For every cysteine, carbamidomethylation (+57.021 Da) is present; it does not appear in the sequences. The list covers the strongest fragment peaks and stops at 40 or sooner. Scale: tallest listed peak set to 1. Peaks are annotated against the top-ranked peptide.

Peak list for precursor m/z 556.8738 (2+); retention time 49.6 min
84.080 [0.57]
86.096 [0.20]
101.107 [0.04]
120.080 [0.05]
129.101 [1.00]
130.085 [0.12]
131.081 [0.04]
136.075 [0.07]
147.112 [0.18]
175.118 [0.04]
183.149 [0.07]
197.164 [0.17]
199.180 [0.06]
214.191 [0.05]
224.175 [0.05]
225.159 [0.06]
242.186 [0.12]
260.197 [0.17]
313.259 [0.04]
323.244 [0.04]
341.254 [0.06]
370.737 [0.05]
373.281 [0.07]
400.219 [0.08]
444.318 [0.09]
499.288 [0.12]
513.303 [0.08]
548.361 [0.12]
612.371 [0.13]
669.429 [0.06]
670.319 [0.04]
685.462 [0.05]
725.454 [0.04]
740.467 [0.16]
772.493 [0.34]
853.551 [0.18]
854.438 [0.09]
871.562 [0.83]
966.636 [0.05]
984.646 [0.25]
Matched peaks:
y1+ +K: 147.11
y2+ +L: 260.20
y3+ +I: 373.28
y4+ +A: 444.32
y6+ +QI: 685.46
y7+ +S: 772.49
y8+ +V: 871.56
y9+ +I: 984.65
b2+ +KI: 242.19
b3+ +V: 341.25
b6+ +SQI: 669.43
b7+ +A: 740.47
b7++: 370.74
b8+ +I: 853.55
b9+ +L: 966.64
y1-H2O+: 129.10
y1-NH3+: 130.09
b2-H2O+: 224.18
b2-NH3+: 225.16
b3-H2O+: 323.24
a1+: 101.11
a2+: 214.19
a3+: 313.26
prec-NH3++: 548.36
SQIA internal: 400.22
imm K-NH3: 84.08
imm L/I: 86.10
Match: KIVSQIAILK
Confidence in the match: 99%
PTMs: none
Elemental formula: C52H97N13O13
Calculated monoisotopic mass: 1111.7329 Da
Precursor mass error: +0.1 ppm
Intensity explained: 83%
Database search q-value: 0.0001
Organism: Pisum sativum
Observed mass: 1111.733 Da
Order not shown by the fragments: Q5-I6

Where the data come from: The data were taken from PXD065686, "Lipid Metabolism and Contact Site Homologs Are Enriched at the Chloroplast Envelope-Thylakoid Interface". Sample origin: Lathyrus oleraceus. Recorded for this sample: material: chloroplast membrane fraction; extract: sucrose gradient membrane fraction, in-gel tryptic digest. The digest was prepared with trypsin. Spectra were acquired on Orbitrap Eclipse.